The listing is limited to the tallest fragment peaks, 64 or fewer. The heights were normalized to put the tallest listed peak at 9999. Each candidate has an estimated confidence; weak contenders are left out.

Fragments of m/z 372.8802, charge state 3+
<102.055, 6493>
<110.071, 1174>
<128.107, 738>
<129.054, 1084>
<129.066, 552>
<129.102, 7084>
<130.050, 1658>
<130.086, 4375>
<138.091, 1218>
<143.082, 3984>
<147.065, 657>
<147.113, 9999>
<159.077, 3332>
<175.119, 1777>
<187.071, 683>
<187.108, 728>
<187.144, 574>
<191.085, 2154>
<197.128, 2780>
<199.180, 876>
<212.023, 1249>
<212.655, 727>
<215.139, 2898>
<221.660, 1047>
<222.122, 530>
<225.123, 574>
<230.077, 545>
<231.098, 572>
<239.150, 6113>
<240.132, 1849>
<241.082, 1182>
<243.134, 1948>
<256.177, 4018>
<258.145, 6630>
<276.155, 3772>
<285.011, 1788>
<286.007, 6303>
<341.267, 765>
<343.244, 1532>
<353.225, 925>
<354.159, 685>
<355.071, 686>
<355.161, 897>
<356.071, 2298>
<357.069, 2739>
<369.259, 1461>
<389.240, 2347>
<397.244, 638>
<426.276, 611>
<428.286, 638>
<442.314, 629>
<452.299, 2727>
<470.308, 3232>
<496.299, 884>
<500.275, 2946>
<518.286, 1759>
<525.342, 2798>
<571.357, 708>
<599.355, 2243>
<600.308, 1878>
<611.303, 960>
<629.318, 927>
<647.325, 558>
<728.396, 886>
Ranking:
1) VRLTEEIEK (99%)
Chemical formula: C48H85N13O17 | Calculated monoisotopic mass: 1115.6186 Da | Precursor mass error: +0.1 ppm | Bond coverage: 7 of 8 | From protein: Methionyl-tRNA formyltransferase (fmt, P94463) | Location: 66-74 | Taxon: Bacillus subtilis | Order taken from the database: V1-R2
Annotation:
- y1, 147.113
- y1-H2O, 129.102
- y2-H2O, 258.145
- imm. E, 102.055
- b2-NH3, 239.150
- y1-NH3, 130.086
- b2, 256.177
- y2, 276.155
- b4, 470.308
- y4-H2O, 500.275
- int LT, 215.139
- int LT-H2O, 197.128
- b4-H2O, 452.299
- y3, 389.240
- b5, 599.355
- int EI, 243.134
- y4, 518.286
- b3, 369.259
- y5-H2O, 629.318
- b6, 728.396
- a3, 341.267
- a5, 571.357
- a4, 442.314
- int LT-CO, 187.144
- int EI-H2O, 225.123
- int TE, 231.098
- y5, 647.325

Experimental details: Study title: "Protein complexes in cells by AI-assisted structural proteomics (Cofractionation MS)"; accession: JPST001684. This one is from Bacillus subtilis subsp. subtilis str. 168. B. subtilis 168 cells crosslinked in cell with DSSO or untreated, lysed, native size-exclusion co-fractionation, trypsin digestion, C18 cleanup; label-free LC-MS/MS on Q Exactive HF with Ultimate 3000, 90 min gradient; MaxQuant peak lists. Conditions of this sample: strain: 168. Proteolytic enzyme: trypsin.